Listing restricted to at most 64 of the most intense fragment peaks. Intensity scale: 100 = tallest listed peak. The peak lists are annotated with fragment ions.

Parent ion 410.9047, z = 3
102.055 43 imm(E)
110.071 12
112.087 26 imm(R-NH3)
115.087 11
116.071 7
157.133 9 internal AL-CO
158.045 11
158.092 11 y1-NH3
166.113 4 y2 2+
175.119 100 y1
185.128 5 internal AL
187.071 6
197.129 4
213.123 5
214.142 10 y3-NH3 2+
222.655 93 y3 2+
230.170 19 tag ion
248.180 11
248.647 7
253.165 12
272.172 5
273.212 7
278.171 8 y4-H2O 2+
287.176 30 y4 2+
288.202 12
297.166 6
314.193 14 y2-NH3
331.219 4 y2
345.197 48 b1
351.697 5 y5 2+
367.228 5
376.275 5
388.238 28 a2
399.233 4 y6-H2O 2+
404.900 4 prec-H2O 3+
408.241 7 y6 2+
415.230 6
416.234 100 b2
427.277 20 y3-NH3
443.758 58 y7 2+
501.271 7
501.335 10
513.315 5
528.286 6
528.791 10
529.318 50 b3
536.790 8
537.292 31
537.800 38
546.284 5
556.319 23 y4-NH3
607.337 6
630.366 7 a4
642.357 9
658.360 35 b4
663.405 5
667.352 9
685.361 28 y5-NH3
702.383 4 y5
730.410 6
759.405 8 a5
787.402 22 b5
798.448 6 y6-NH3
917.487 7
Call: (+229.16)-DALEELRR (firm, 99%)
Elemental formula: C49[13C]4H92N15[15N]O17
Calculated monoisotopic mass: 1229.6931 Da
Error: -0.7 ppm
Explained intensity: 74%
Bond coverage: 7 of 7
Organism: Gallus gallus

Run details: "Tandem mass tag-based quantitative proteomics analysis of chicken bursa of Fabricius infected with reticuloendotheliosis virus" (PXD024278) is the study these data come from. Sample origin: Gallus gallus. Bursa ground in liquid nitrogen, TCA/acetone precipitation, SDS lysis, trypsin digestion, TMT labelling and pooling, high-pH reversed-phase fractionation into 6 fractions; nanoLC (EASY-nLC 1000) Q Exactive Plus DDA. Experimental condition: strain: specific-pathogen-free chicken; material: bursa of Fabricius; fraction: 5. The peptides come from proteins digested with trypsin. Spectra were acquired by HCD fragmentation; the instrument was Q Exactive Plus.